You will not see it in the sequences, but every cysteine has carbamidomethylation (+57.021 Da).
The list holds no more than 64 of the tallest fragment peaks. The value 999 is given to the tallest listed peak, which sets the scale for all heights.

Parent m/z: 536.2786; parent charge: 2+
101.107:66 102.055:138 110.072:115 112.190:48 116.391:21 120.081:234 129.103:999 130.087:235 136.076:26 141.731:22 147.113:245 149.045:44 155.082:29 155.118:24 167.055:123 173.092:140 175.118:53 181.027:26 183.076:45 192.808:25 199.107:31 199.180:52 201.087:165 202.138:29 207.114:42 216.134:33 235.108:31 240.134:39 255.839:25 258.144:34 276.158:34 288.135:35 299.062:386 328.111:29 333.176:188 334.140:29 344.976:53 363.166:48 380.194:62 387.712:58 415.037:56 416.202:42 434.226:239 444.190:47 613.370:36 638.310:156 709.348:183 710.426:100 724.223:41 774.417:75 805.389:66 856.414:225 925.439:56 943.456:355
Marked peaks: y1 +K (147.113), y2 +E (276.158), y3 +G (333.176), y4 +T (434.226), y6 +GF (638.310), y7 +A (709.348), y8 +F (856.414), y9 +S (943.456), b2 +KS (216.134), b9 (925.439), y1-H2O (129.103), y1-NH3 (130.087), y2-H2O (258.144), b2-NH3 (199.107), a1 (101.107), internal SF-CO (207.114), internal SF (235.108), internal SFAG (363.166), immonium E (102.055), immonium F (120.081)
ID: KSFAGFTGEK [very strong]
Chemical formula: C49H74N12O15
Calculated mass: 1070.5397 Da
Precursor mass error: +2.8 ppm
Share of listed intensity explained: 62%
Bonds covered: 8 of 9
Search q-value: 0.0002
Source protein: Glutathione peroxidase (TPE_0857, S5ZYX8)
Location: 113-122
Order not fixed by the main ion series: G5-F6

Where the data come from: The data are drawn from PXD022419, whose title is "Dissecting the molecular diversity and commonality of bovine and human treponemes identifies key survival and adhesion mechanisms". The sample: organism: Treponema pedis; material: cell pellet. Proteolytic enzyme: trypsin. Measured on Q Exactive.